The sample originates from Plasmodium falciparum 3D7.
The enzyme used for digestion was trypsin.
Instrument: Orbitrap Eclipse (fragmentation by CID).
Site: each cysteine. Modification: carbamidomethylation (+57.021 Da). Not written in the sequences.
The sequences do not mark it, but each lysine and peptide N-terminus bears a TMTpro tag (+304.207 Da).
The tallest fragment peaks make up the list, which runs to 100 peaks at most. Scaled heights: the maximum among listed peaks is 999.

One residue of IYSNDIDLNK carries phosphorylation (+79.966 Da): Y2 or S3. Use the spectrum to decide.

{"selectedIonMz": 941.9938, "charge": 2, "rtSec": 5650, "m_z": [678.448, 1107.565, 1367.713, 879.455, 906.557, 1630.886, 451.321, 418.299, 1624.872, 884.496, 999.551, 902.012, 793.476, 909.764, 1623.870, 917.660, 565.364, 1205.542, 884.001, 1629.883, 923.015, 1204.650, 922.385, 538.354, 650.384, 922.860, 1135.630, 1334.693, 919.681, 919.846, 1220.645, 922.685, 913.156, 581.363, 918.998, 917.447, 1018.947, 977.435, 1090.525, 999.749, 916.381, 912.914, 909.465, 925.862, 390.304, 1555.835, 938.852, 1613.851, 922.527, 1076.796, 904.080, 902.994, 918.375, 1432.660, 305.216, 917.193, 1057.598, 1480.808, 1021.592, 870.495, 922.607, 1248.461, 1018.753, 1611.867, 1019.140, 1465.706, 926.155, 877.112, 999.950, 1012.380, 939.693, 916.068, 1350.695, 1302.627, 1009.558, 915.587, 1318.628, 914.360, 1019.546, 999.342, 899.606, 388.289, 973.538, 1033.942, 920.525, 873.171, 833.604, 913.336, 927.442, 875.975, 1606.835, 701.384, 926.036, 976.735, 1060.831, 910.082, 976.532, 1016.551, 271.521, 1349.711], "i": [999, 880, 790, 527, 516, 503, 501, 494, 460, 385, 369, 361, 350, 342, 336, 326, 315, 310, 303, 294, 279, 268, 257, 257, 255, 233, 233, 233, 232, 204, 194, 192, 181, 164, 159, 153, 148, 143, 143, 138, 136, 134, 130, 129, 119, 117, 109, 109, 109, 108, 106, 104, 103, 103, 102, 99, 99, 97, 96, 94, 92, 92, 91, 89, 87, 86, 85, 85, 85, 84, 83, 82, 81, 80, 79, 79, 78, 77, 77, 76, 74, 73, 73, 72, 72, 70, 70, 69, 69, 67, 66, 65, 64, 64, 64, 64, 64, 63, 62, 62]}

Site: S3. Peptide: IYS[Phospho]NDIDLNK. For b2 at 581.363 and y8 at 1302.627, S3 gives a match and placement on Y2 gives none.

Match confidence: near certain
Assignments: 305.216 (whole tag), 390.304 (a1), 418.299 (b1), 451.321 (y1), 565.364 (y2), 581.363 (b2), 650.384 (b3-H3PO4), 678.448 (y3), 793.476 (y4), 879.455 (b5-H3PO4), 906.557 (y5), 977.435 (b5), 1021.592 (y6), 1090.525 (b6), 1107.565 (b7-H3PO4), 1135.630 (y7), 1204.650 (y8-H3PO4), 1205.542 (b7), 1220.645 (b8-H3PO4), 1302.627 (y8), 1318.628 (b8), 1334.693 (b9-H3PO4), 1367.713 (y9-H3PO4), 1432.660 (b9)